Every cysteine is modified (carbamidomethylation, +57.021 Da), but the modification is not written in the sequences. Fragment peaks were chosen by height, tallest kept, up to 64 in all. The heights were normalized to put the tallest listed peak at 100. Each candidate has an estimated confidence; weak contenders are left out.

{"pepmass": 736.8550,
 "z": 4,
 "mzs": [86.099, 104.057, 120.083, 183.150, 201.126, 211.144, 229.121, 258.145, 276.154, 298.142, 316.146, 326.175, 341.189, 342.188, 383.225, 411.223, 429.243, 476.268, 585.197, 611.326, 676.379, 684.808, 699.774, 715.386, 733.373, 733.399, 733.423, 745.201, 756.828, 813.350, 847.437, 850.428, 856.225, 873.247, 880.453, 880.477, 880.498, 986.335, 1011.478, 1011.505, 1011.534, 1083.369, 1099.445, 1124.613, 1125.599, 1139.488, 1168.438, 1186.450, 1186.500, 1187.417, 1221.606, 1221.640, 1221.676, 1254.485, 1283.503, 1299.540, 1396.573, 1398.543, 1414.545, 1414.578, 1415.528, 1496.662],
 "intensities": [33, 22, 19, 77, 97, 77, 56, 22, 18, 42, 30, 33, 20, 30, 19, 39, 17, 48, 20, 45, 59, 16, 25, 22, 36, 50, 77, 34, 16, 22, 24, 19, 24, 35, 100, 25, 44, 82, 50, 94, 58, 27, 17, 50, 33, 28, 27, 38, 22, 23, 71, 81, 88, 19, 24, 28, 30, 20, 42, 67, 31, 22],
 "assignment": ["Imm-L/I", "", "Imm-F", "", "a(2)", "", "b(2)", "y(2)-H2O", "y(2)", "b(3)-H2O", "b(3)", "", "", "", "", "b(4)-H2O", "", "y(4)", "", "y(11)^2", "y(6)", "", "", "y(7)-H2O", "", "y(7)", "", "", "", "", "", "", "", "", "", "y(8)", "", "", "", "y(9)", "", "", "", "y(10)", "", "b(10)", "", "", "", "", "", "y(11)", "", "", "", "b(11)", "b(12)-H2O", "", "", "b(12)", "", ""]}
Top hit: DISILQCHGDCDPLVPLMFGSLTVEK
Probability correct: 90%
Chemical formula: C128H206N32O41S3; Theoretical neutral mass: 2943.4180 Da; Intensity explained: 40%; Bonds covered: 13 of 25; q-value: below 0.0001; Residues the ladder does not order: D1-I2, I4-D10, P13-V15, S21-L22, T23-V24, E25-K26

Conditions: Source organism: Homo sapiens. Sample details: strain: 201B7 induced pluripotent stem cell line (passage 32); material: cell lysate tryptic digest. The digestion used trypsin. The experiment used TripleTOF 5600 as its mass spectrometer.